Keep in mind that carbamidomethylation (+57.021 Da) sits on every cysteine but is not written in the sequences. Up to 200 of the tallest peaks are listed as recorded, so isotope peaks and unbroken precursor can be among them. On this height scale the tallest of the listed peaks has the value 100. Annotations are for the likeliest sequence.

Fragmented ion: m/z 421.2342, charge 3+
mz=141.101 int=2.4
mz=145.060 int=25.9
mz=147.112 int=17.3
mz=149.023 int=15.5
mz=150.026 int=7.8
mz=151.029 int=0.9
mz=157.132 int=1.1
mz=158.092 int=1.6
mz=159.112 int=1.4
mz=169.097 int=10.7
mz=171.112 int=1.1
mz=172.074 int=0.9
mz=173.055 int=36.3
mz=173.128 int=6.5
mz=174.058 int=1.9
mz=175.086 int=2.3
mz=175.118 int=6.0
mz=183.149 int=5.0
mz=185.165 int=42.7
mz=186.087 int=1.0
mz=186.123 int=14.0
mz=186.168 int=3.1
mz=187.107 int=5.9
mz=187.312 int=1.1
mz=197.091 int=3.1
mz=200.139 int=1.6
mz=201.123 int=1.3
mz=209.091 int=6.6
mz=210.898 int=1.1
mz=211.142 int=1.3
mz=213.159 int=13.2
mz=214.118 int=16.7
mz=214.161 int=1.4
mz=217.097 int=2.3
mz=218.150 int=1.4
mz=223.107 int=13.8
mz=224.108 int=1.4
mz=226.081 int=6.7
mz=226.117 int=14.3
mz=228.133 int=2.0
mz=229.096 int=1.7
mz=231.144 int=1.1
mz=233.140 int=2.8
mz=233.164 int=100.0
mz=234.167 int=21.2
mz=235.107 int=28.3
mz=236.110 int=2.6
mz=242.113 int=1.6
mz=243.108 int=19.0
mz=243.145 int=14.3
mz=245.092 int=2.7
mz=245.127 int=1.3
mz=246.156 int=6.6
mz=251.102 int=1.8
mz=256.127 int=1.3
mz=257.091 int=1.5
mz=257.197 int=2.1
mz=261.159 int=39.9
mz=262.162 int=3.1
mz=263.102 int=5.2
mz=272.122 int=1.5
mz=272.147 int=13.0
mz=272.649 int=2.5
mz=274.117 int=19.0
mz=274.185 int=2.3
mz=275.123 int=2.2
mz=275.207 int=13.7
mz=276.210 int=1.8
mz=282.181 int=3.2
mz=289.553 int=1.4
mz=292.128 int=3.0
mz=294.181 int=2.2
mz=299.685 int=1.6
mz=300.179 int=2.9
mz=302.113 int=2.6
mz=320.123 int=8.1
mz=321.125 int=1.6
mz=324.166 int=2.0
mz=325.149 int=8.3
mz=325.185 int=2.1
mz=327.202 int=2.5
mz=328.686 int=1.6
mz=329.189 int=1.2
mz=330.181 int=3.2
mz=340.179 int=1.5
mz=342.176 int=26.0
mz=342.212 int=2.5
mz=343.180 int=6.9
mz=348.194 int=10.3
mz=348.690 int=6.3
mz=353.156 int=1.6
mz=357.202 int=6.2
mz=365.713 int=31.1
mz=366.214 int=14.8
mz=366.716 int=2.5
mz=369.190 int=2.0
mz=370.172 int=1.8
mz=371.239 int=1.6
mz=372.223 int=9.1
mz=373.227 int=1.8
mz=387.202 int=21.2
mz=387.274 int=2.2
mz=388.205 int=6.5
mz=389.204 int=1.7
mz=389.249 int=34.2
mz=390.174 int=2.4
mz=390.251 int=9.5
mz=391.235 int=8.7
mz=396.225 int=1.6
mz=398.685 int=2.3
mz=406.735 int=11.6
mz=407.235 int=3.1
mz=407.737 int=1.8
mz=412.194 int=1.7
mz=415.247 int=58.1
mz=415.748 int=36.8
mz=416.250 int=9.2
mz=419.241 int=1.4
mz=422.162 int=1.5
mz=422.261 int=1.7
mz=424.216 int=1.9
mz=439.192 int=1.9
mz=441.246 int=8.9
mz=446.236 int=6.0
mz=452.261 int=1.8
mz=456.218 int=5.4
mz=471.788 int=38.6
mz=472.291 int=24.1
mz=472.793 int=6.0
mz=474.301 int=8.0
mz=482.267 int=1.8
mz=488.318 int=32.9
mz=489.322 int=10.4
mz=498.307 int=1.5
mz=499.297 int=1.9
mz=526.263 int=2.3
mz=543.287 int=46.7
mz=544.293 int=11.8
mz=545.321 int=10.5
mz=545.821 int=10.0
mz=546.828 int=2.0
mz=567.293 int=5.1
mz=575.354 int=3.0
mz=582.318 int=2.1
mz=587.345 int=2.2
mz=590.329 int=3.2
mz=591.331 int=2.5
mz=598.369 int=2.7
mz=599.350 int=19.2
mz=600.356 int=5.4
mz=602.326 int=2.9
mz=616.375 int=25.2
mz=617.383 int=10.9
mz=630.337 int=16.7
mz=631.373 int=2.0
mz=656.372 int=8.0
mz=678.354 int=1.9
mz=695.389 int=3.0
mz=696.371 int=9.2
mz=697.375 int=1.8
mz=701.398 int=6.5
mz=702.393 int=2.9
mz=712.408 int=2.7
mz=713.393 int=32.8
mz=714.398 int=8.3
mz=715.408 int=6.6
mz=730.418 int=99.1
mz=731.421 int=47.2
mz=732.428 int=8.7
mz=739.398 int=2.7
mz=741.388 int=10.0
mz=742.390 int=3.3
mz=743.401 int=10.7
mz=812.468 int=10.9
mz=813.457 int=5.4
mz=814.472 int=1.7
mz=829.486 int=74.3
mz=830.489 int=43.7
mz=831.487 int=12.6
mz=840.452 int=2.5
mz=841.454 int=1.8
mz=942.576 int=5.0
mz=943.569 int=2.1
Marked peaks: y1 = 147.112 | y2 = 275.207 | y3 = 389.249 | y4 = 488.318 | y5 = 616.375 | y6 = 730.418 | y6 2+ = 365.713 | y7 = 829.486 | y7 2+ = 415.247 | y8 = 942.576 | y8 2+ = 471.788 | y9 2+ = 545.321 | b2 = 173.055 | b3 = 320.123 | y2-H2O = 257.197 | y3-H2O = 371.239 | y3-NH3 = 372.223 | y5-NH3 = 599.350 | y5-NH3 2+ = 300.179 | y6-NH3 = 713.393 | y6-NH3 2+ = 357.202 | y7-NH3 2+ = 406.735 | b3-H2O = 302.113 | a2 = 145.060 | a3 = 292.128 | internal IV-CO = 185.165 | internal VN-CO = 186.123 | internal QV-CO = 200.139 | internal IV = 213.159 | internal VN = 214.118 | internal QV = 228.133 | internal FI-CO = 233.164 | internal DF-CO = 235.107 | internal NQ = 243.108 | internal NK = 243.145 | internal FI = 261.159 | internal DF = 263.102 | internal IVN = 327.202 | internal VNQ = 342.176 | internal VNK = 342.212 | internal VNQV = 441.246 | internal NQVN = 456.218 | b2 iso1 = 174.058 | internal IV-CO iso1 = 186.168 | internal IV iso1 = 214.161 | internal FI-CO iso1 = 234.167 | internal DF-CO iso1 = 236.110 | internal FI iso1 = 262.162 | y2 iso1 = 276.210 | b3 iso1 = 321.125 | internal VNQ iso1 = 343.180 | y6 2+ iso1 = 366.214 | y6 2+ iso2 = 366.716 | y3-NH3 iso1 = 373.227 | y3 iso1 = 390.251 | y7-NH3 2+ iso1 = 407.235 | y7-NH3 2+ iso2 = 407.737 | y7 2+ iso1 = 415.748 | y7 2+ iso2 = 416.250 | y8 2+ iso1 = 472.291 | y8 2+ iso2 = 472.793 | y4 iso1 = 489.322 | y9 2+ iso1 = 545.821 | y5-NH3 iso1 = 600.356 | y5 iso1 = 617.383 | y6-NH3 iso1 = 714.398 | y6-NH3 iso2 = 715.408 | y6 iso1 = 731.421 | y6 iso2 = 732.428 | y7 iso1 = 830.489 | y7 iso2 = 831.487
Peptide: GDFIVNQVNKK - firm
Calculated monoisotopic mass: 1260.6826 Da
Species: Bdellovibrio bacteriovorus
Precursor neutral mass: 1260.681 Da
Order taken from the database: G1-D2
Further peaks fit a co-eluting peptide: VSLPAEAR (2+, m/z 421.74): y1 = 175.118 | b2 = 187.107 | y2 = 246.156 | y4 = 446.236 | y5 = 543.287 | y6 = 656.372 | y7 = 743.401

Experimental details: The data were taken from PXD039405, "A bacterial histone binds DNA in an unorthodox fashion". Sample conditions: organism: Bdellovibrio bacteriovorus; material: cells; extract: whole cell extract; method: Q Exactive, HCD, 120 min gradient. Enzyme used for proteolysis: trypsin. The fragmentation method was HCD.